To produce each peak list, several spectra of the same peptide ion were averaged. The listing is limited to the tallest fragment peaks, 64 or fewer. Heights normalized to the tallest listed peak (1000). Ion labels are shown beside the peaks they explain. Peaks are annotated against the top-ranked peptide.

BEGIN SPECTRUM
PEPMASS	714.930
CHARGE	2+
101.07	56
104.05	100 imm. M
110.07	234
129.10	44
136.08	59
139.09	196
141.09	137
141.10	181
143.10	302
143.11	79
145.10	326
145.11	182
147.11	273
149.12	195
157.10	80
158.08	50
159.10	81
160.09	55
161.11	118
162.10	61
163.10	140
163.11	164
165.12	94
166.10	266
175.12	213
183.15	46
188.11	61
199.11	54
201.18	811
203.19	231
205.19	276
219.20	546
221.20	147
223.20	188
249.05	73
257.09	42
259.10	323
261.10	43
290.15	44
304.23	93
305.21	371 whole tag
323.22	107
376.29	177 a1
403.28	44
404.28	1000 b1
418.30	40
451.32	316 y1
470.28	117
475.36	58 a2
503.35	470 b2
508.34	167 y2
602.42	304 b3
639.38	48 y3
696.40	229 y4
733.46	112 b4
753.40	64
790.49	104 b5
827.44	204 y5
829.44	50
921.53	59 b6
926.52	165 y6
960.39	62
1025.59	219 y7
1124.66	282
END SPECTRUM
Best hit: (itraq8)-VVVMGMGK(itraq8) - almost certain, 99%
Calculated mass: 1427.8454 Da
Share of listed intensity explained: 36%
Bond coverage: 7 of 7
Protein match: Arabinose 5-phosphate isomerase KdsD (kdsD, P45395)
Position in protein: 52-59

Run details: The specimen is from Escherichia coli. Fragmentation mode: HCD.